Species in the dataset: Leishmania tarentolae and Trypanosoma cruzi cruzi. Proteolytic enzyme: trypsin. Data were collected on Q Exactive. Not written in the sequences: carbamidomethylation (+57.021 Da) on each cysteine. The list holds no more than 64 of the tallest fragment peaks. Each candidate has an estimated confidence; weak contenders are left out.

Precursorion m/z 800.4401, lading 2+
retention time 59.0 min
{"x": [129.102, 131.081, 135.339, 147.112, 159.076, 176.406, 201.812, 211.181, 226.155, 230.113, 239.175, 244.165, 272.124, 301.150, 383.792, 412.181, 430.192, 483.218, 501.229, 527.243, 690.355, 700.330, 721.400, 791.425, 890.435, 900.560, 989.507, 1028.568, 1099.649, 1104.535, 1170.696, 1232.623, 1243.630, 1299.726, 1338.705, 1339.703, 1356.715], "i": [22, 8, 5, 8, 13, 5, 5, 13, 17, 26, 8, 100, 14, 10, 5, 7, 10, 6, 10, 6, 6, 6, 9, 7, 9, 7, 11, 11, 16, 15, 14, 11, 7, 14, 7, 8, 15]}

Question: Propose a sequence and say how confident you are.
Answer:
* SAAAEAAQTKVQSIPK 99%

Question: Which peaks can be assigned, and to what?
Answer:
y1-H2O	129.102
a2	131.081
y1	147.112
b2	159.076
y2-H2O	226.155
b3	230.113
y2	244.165
internal AAE	272.124
b4	301.150
b5-H2O	412.181
b5	430.192
b6-H2O	483.218
b6	501.229
b8	700.330
y14^2	721.400
precursor-H2O^2	791.425
y8	900.560
y10	1099.649
y11	1170.696
b13	1243.630
y12	1299.726
b14-H2O	1338.705
b14-NH3	1339.703
b14	1356.715

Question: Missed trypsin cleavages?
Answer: The enzyme failed to cut after K10, giving a count of 1.

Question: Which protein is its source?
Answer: dihydrolipoyllysine-residue acetyltransferase (ECC02_005820, A0A7J6Y4U5, Trypanosoma cruzi), residues 198 to 213; the same sequence is also encoded elsewhere (other genes: 2).

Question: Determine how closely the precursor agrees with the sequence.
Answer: By calculation the m/z is 800.4387, which means an error of +1.8 ppm.

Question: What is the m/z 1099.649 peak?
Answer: Ion: y10. m/z: 1099.649. Corresponds to the last 10 residues (AQTKVQSIPK), charge 1+.